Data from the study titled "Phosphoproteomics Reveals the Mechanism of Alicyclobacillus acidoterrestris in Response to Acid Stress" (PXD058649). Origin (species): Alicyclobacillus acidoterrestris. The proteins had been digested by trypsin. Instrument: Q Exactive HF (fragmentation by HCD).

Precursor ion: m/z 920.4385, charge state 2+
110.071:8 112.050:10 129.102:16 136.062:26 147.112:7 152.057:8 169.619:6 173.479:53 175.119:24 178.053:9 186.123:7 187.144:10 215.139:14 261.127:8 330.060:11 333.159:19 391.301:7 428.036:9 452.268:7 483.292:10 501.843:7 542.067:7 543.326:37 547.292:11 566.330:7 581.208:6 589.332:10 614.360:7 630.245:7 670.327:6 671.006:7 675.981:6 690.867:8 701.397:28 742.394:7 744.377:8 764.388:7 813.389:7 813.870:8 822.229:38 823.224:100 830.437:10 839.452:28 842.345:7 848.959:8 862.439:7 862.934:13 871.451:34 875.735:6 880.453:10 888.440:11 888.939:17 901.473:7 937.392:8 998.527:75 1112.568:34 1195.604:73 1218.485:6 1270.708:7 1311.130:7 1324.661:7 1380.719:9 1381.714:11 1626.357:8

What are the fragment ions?
m/z 175.119: y1
m/z 186.123: int(GK)
m/z 187.144: a2
m/z 215.139: b2
m/z 261.127: int(LM[Oxidation])
m/z 333.159: int(M[Oxidation]GK)
m/z 483.292: b5-CH4SO
m/z 543.326: y5
m/z 547.292: b5
m/z 614.360: y6
m/z 690.867: y14-H3PO4++
m/z 701.397: y7
m/z 744.377: b7-H3PO4
m/z 764.388: y15-H3PO4++
m/z 830.437: y8
m/z 842.345: b7
m/z 871.451: precursor-H3PO4++
m/z 888.440: precursor-CH4SO++
m/z 888.939: precursor-CH4SO++ 13C
m/z 901.473: y9
m/z 998.527: y10
m/z 1112.568: y11
m/z 1195.604: y12-H3PO4
m/z 1380.719: y14-H3PO4
m/z 1381.714: y14-H3PO4 13C

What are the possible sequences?
TLM[Oxidation]GKT[Phospho]NPAESAPGTIR - 99%

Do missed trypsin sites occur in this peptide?
1; cleavage was missed after K5.

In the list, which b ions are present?
b2, b5 and b7.

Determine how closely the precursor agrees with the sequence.
The theoretical value, m/z 920.4372, yields a relative error of +1.5 ppm.

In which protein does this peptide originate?
Nucleoside diphosphate kinase (ndk, A0A9E6ZJF5), residues 80 to 96.